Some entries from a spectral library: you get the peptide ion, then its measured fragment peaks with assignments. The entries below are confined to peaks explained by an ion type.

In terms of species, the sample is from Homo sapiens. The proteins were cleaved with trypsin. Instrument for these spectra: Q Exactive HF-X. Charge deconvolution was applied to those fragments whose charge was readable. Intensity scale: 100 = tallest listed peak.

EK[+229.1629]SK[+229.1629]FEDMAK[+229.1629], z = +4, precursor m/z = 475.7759
	102.055 : 5.1 <a1>
	104.053 : 6.5 <Imm-M>
	120.081 : 32.5 <Imm-F>
	230.171 : 100.0 <whole tag>
	376.277 : 48.3 <y1>
	447.314 : 52.8 <y2>
	578.355 : 11.1 <y3>
	693.380 : 7.4 <y4>
	913.591 : 4.1 <b4-18>
	931.600 : 33.3 <b4>
	1050.673 : 15.5 <a5>
	1060.658 : 18.4 <b5-18>
	1078.668 : 9.8 <b5>
	1179.717 : 4.2 <a6>
	1207.712 : 15.1 <b6>
	1322.739 : 18.7 <b7>
Confidence: 99%

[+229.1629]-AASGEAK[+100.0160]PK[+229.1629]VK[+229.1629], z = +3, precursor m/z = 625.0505
	230.171 : 100.0 <whole tag>
	273.213 : 7.7 <a1>
	301.208 : 15.8 <b1>
	372.246 : 9.2 <b2>
	376.277 : 31.0 <y1>
	459.278 : 4.8 <b3>
	465.332 : 13.6 <y4^2>
	475.346 : 10.1 <y2>
	645.342 : 15.1 <b5>
	716.379 : 11.8 <b6>
	929.658 : 23.2 <y4>
	944.492 : 12.0 <b7>
Confidence: 90%

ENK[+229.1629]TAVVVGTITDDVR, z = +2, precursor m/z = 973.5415
	112.087 : 5.4 <Imm-R-17>
	158.093 : 3.6 <y1-17>
	175.119 : 22.8 <y1>
	230.171 : 25.6 <whole tag>
	257.162 : 5.4 <y2-17>
	274.188 : 100.0 <y2>
	332.110 : 2.8 <int. TDD>
	372.189 : 1.6 <y3-17>
	389.215 : 17.0 <y3>
	573.357 : 3.8 <a3>
	601.353 : 6.4 <b3>
	605.291 : 1.5 <y5>
	674.405 : 2.6 <a4>
	702.400 : 5.7 <b4>
	745.440 : 2.7 <a5>
	755.429 : 2.6 <b5-18>
	773.438 : 11.5 <b5>
	844.512 : 4.2 <a6>
	854.494 : 2.9 <b6-18>
	872.507 : 17.0 <b6>
	876.444 : 4.8 <y8>
	971.576 : 5.1 <b7>
	975.514 : 1.8 <y9>
	1070.644 : 6.8 <b8>
	1074.583 : 5.0 <y10>
	1127.665 : 2.1 <b9>
	1173.651 : 3.3 <y11>
	1210.702 : 2.1 <b10-18>
	1228.714 : 2.0 <b10>
	1244.688 : 4.3 <y12>
Confidence: 99%

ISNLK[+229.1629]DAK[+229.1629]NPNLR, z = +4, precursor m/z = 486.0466
	112.087 : 5.7 <Imm-R-17>
	158.093 : 7.2 <y1-17>
	173.129 : 21.4 <a2>
	175.119 : 41.1 <y1>
	201.124 : 15.2 <b2>
	230.171 : 100.0 <whole tag>
	271.177 : 4.4 <y2-17>
	315.167 : 6.7 <b3>
	385.220 : 5.8 <y3-17>
	482.273 : 9.7 <y4-17>
	499.300 : 35.6 <y4>
	613.343 : 8.5 <y5>
	672.426 : 8.6 <int. SNLK[+229.1629]>
	1041.639 : 98.5 <y7>
	1513.925 : 47.2 <y9>
	1811.066 : 29.1 <y12-17>
Confidence: 99%